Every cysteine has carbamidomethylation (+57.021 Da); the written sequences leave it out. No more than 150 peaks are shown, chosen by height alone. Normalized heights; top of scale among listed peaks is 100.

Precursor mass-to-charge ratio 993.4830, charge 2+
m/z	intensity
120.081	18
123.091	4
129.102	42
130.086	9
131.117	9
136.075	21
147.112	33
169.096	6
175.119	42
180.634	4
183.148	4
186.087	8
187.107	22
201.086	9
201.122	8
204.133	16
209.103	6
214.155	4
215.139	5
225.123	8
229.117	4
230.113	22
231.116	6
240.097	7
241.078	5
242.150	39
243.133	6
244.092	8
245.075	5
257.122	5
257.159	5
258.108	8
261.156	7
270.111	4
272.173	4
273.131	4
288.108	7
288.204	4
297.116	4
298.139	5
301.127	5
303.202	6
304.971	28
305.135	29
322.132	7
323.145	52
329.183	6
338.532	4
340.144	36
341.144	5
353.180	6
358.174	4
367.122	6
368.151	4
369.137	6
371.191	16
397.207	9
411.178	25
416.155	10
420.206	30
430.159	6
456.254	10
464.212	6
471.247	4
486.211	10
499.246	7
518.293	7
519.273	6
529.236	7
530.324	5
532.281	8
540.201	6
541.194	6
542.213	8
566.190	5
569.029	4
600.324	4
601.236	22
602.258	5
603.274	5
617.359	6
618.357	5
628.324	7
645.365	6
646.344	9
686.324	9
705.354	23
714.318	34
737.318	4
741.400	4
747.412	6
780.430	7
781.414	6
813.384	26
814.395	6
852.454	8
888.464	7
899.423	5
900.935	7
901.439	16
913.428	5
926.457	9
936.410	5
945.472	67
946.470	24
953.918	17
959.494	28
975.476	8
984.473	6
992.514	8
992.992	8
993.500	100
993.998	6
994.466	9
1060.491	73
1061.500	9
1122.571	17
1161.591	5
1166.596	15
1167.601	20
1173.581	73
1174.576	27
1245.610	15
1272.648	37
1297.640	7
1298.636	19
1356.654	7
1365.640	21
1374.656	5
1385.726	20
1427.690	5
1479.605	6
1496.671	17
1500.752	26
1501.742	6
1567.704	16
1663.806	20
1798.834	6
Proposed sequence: GQHYDLVLN(+0.98)GNEIGGGSVR, probability 0.99
Calculated monoisotopic mass: 1984.9603 Da; Precursor error: -4.4 ppm; Share of listed intensity explained: 42%; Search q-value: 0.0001; Protein: Aspartate--tRNA ligase, mitochondrial (Dars2, Q8BIP0); Protein positions: 523-541; Precursor neutral mass: 1984.951 Da
Ions assigned: immonium Y = 136.075, internal SV-H2O = 169.096, y1 = 175.119, b2 = 186.087, internal SV = 187.107, internal DL-CO = 201.122, internal EI-CO = 215.139, internal EI-H2O = 225.123, internal DL = 229.117, internal EI = 243.133, internal NE = 244.092, y2-NH3 = 257.159, internal HY-CO = 273.131, internal HY = 301.127, b3-H2O = 305.135, b3 = 323.145, internal HYD = 416.155, b4 = 486.211, internal HYDL = 529.236, y6 = 532.281, b5 = 601.236, y13-NH3²⁺ = 628.324, y7 = 645.365, a6 = 686.324, b6 = 714.318, b7 = 813.384, y9 = 888.464, y17²⁺ = 900.935, b8 = 926.457, y10 = 945.472, y10+i = 946.470, parent-H2O²⁺ = 984.473, y11 = 1060.491, y11+i = 1061.500, y12 = 1173.581, y12+i = 1174.576, y13 = 1272.648, y14 = 1385.726, y15 = 1500.752, y16 = 1663.806

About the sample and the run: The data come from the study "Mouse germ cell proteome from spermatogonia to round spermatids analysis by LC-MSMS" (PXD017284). Organism: Mus musculus. Sample details: material: male germ cells; fraction: fraction 1. The protein sample was treated with trypsin for digestion. The measurements used Q Exactive HF as the mass spectrometer and HCD for fragmentation.